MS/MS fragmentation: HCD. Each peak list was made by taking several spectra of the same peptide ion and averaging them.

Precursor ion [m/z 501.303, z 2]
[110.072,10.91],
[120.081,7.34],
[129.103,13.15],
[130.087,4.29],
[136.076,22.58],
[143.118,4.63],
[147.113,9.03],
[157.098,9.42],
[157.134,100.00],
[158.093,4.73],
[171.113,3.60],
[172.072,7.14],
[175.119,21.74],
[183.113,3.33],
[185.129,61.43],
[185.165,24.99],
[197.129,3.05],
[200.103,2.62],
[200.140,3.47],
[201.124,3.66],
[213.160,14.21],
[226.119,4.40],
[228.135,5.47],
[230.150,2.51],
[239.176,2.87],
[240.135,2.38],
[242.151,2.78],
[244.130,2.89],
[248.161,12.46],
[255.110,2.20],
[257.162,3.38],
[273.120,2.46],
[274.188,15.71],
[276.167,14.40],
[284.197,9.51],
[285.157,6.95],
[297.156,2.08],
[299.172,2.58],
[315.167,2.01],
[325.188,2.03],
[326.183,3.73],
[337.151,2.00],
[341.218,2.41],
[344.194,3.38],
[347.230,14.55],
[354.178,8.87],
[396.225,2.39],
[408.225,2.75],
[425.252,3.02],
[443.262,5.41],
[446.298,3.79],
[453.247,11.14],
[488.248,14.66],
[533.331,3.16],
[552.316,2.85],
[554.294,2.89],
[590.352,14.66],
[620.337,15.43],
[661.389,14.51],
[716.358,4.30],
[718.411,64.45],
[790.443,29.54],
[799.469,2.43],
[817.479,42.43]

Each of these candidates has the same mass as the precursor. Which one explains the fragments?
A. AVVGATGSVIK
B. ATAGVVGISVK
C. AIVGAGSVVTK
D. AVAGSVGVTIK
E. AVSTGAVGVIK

Option C.

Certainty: 0.99
Labelled peaks: a_2 = 157.134, y_8 = 718.411, b_2 = 185.129, y_9 = 817.479, internal IV-CO = 185.165, y_6 = 590.352, y_3 = 347.230, y_7 = 661.389, internal IV = 213.160, y_1-H2O = 129.103, y_2 = 248.161, b_3 = 284.197, internal VG = 157.098, y_1 = 147.113, internal VGAG = 285.157, internal VGA = 228.135, internal GSV-H2O = 226.119, y_1-NH3 = 130.087, y_4 = 446.298, internal VT = 201.124, internal VT-H2O = 183.113, y_5 = 533.331, internal GSV = 244.130, y_2-H2O = 230.150, internal GAGS = 273.120, y_9-H2O = 799.469, b_4 = 341.218, internal AGSV = 315.167